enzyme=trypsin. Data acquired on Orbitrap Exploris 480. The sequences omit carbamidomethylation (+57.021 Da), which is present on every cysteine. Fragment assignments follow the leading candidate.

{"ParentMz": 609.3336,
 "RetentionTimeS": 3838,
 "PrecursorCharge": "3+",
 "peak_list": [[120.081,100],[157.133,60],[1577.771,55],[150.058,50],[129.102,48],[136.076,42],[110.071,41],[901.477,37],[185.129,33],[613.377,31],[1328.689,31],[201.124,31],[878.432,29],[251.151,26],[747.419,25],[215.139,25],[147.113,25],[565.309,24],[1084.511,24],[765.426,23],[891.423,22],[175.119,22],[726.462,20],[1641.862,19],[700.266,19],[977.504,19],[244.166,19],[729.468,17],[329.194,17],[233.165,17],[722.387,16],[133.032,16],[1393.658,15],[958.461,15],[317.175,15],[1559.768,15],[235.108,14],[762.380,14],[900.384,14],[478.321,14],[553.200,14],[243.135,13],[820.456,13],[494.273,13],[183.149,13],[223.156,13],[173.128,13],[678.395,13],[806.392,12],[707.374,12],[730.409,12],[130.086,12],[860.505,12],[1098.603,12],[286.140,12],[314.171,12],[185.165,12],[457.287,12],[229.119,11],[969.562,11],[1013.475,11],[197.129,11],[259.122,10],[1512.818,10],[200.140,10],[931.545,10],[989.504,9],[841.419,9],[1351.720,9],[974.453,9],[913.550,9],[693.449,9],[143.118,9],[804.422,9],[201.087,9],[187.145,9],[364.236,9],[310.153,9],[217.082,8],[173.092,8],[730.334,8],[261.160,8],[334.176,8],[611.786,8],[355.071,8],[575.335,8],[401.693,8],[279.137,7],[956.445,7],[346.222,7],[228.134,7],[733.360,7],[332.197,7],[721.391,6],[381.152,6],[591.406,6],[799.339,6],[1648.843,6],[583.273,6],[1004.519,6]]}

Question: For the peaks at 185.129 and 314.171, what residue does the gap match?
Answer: Observed difference: 129.042. Matching residue: glutamate (E). Residue mass: 129.043.

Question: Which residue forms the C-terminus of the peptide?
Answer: Arginine, R.

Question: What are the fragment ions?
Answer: 175.119: y1, 329.194: y3, 457.287: y4, 613.377: y6, 726.462: y7, 969.562: y9, 1098.603: y10, 1328.689: y12, 721.391: y13++, 1512.818: y14, 1641.862: y15, 185.129: b2, 314.171: b3, 157.133: a2

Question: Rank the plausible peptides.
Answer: AIEALTEEGWLGVKPGR (very high, 99%)

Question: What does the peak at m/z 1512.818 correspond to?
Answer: The ion at m/z 1512.818 is y14, corresponding to the last 14 residues (ALTEEGWLGVKPGR), charge 1+.

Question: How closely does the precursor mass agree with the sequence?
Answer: +3.0 ppm, based on a calculated m/z of 609.3317.